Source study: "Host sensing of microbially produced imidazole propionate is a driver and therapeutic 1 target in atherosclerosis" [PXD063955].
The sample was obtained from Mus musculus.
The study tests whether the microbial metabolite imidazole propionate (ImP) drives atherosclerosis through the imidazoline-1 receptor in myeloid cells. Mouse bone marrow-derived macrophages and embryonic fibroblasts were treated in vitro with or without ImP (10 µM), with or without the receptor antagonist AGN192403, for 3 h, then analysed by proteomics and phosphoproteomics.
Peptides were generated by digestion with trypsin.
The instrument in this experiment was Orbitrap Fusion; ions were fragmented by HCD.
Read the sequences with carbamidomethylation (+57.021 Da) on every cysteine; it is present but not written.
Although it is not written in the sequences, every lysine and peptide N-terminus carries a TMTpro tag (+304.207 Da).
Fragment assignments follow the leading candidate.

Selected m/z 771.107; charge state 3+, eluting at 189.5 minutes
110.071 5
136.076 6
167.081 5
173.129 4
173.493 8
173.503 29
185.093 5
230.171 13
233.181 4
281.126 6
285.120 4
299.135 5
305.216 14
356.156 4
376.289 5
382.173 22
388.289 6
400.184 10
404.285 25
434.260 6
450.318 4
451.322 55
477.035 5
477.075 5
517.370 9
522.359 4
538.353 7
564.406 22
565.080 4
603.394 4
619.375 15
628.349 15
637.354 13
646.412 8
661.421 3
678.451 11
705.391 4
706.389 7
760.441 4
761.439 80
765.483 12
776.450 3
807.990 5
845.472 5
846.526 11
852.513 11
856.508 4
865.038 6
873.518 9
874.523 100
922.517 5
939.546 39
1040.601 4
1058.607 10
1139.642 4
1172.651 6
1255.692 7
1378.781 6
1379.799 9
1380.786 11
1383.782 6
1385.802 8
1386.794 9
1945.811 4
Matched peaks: 451.32 y1 +K, 564.41 y2 +L, 678.45 y3 +N, 765.48 y4 +S, 852.51 y5 +S, 939.55 y6 +S, 404.29 b1 +V, 517.37 b2 +I, 646.41 b3 +E, 761.44 b4 +D, 874.52 b5 +L, 1058.61 b7 +PS, 1172.65 b8 +N, 661.42 y3-NH3, 922.52 y6-NH3, 856.51 b5-H2O, 1040.60 b7-H2O, 1255.69 b9-H2O, 376.29 a1, 846.53 a5, 167.08 internal PS-H2O, 185.09 internal PS, 281.13 internal PSN-H2O, 299.14 internal PSN, 400.18 internal PSNT, 305.22 intact tag
Call: VIEDLPSNTVSSSNLK
Probability: 99%
Formula: C88[13C]14H173N21[15N]4O34 | Matched intensity: 62% | Protein match: TBC1 domain family member 31 (Tbc1d31, Q6NXY1) | Protein's organism: Mus musculus | Neutral mass: 2310.299 Da | Residues whose order the peaks leave open: P6-S7, T9-V10